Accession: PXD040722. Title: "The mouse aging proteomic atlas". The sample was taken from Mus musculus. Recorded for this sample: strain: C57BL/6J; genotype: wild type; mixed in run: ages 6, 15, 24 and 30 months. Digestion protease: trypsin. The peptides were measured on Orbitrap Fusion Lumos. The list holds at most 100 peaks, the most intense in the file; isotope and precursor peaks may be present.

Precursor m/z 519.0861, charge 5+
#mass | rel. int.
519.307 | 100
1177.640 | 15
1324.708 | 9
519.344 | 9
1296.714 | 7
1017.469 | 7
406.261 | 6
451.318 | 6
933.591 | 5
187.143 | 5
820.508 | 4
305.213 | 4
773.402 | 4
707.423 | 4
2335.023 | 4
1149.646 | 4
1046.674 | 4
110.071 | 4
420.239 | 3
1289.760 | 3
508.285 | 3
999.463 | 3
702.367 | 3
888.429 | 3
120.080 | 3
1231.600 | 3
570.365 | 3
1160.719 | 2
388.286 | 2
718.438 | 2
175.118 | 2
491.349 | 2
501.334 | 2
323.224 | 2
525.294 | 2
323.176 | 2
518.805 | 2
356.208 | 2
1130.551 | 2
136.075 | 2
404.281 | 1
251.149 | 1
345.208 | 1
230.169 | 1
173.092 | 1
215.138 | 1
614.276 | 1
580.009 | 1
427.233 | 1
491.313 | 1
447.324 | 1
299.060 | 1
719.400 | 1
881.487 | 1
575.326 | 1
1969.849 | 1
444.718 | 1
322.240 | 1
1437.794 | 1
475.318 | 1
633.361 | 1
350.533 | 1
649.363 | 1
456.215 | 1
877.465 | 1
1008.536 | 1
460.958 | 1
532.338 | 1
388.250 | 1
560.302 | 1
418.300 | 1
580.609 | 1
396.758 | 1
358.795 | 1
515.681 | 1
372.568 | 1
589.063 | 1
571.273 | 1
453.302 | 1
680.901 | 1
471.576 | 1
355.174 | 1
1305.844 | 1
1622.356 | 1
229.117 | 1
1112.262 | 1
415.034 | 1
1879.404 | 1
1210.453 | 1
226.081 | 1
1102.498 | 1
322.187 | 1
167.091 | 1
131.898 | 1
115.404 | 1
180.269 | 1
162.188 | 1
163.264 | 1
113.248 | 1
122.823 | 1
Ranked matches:
1. K(+304.21)HHLIINEATLEDAGHYAVR (prob. 0.99)
Modified residues: a TMTpro tag on K1
Calculated monoisotopic mass: 2590.3941 Da
Share of listed intensity explained: 23%
Bond coverage: 16 of 19
Source protein: Myosin-binding protein C, cardiac-type (Mybpc3, O70468)
Protein's organism: Mus musculus
Measured neutral mass: 2590.394 Da
Order not shown by the fragments: K1-H2, Y17-V19
Marked peaks:
175.118	y1
508.285	y4
323.176	y5^2
702.367	y6
773.402	y7
888.429	y8
444.718	y8^2
1017.469	y9
1130.551	y10
1231.600	y11
570.365	b2
707.423	b3
820.508	b4
933.591	b5
1046.674	b6
1160.719	b7
1289.760	b8
680.901	b9^2
999.463	y9-H2O
345.208	b3-H2O^2
515.681	prec-NH3^5
110.071	H immonium
136.075	Y immonium
305.213	whole tag